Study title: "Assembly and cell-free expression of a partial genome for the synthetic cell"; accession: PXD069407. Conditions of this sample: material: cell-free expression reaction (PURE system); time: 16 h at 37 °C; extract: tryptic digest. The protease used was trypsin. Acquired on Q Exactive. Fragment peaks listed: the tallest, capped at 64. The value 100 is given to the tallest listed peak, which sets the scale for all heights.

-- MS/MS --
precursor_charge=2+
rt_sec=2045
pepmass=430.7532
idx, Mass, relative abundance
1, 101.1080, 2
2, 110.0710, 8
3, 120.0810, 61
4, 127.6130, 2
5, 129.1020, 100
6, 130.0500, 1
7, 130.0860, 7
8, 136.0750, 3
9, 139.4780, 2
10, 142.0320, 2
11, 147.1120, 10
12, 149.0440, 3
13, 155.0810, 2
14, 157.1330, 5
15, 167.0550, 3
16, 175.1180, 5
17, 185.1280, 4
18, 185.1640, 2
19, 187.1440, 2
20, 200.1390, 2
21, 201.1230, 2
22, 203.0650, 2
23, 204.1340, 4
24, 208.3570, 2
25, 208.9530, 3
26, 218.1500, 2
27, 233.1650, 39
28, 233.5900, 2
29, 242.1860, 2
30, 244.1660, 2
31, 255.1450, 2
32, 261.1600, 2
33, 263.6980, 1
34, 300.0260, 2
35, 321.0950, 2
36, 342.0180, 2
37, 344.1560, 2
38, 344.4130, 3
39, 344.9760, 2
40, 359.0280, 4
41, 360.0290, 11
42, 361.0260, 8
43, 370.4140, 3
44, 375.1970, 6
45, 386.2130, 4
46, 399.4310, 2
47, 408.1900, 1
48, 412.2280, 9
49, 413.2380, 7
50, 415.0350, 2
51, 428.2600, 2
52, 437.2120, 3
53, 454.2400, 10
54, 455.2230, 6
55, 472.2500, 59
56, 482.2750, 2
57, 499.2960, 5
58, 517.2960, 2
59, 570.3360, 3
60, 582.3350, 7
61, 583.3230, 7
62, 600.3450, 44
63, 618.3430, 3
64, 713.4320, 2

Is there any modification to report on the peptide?
Modifications to report: none.

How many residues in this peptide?
Peptide length = 8 residues.

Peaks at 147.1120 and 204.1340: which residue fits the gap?
Subtraction gives 57.0220, which matches the residue mass of glycine (G) (57.0215).

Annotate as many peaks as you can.
147.1120 -> y(1), 204.1340 -> y(2), 375.1970 -> y(4), 472.2500 -> y(5), 600.3450 -> y(6), 713.4320 -> y(7), 261.1600 -> b(2), 129.1020 -> y(1)-H2O, 130.0860 -> y(1)-NH3, 455.2230 -> y(5)-NH3, 583.3230 -> y(6)-NH3, 233.1650 -> a(2), 155.0810 -> int(PG), 242.1860 -> int(IK), 101.1080 -> imm. K, 120.0810 -> imm. F

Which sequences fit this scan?
FIKPGNGK, probability 99%

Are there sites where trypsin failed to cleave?
The peptide contains none.

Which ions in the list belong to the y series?
y1, y2, y4, y5, y6 and y7.

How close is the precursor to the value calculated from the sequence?
With a calculated m/z of 430.7531, the error comes to +0.3 ppm.